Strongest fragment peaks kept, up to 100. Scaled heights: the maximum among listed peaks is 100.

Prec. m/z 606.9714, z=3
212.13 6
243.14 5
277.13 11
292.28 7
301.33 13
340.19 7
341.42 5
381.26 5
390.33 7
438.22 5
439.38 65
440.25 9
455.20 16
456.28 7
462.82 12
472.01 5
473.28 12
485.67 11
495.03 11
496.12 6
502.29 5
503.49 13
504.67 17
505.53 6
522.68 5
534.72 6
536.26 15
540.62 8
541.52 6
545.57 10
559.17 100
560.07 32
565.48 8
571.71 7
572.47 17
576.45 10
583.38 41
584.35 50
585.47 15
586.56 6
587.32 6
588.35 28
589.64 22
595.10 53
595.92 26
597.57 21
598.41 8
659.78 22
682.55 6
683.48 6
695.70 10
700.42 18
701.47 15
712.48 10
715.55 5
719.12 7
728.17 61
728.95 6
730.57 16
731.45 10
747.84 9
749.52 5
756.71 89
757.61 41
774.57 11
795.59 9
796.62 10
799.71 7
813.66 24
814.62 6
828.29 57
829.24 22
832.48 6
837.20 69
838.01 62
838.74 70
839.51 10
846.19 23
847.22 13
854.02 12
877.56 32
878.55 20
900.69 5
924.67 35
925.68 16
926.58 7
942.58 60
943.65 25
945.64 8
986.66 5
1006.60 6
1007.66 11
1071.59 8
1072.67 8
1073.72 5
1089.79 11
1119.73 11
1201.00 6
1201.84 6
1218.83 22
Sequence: GSYGHVVIEFEPNKDK, 99%
Modifications: none | Calculated mass: 1817.8948 Da | Protein: Elongation factor G (fusA, Q6MU82) | Stretches of unproven order: E11-N13, K14-D15
Peak identities: y3 = 390.33, y6 = 730.57, y7 = 877.56, y8 = 1006.60, y9 = 1119.73, y11^2 = 659.78, y12^2 = 728.17, y13^2 = 756.71, y14^3 = 559.17, y15^3 = 588.35, b5 = 502.29, b7 = 700.42, b8 = 813.66, b9 = 942.58, b9^2 = 472.01, b10 = 1089.79, b10^2 = 545.57, b13^2 = 715.55, b15^2 = 837.20, y6-H2O = 712.48, y8-H2O^2 = 495.03, b6-H2O = 583.38, b7-H2O = 682.55, b8-H2O = 795.59, b9-H2O = 924.67, b15-H2O^2 = 828.29, b6^2 or y5^2 = 301.33, y10 or b11 = 1218.83, y6 13C = 731.45, b8 13C = 814.62, y7 13C = 878.55, b9-H2O 13C = 925.68, b9 13C = 943.65

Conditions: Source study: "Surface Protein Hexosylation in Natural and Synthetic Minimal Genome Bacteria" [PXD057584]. Species listed for the study: Mycoplasmoides genitalium G37 and Mycoplasma mycoides subsp. capri str. GM12. Conditions of this sample: strain: JCVI-Syn3A; material: membrane-enriched cell fraction; genotype: synthetic minimal genome; medium: SP4 medium with 3 mg/mL maltose; time: stationary phase; extract: trypsin/Lys-C digest, C18 cleanup. Digestion was done with trypsin. Mass spectrometer used: LTQ Orbitrap Velos Pro. Fragment masses are of low resolution, good to about 0.5 m/z.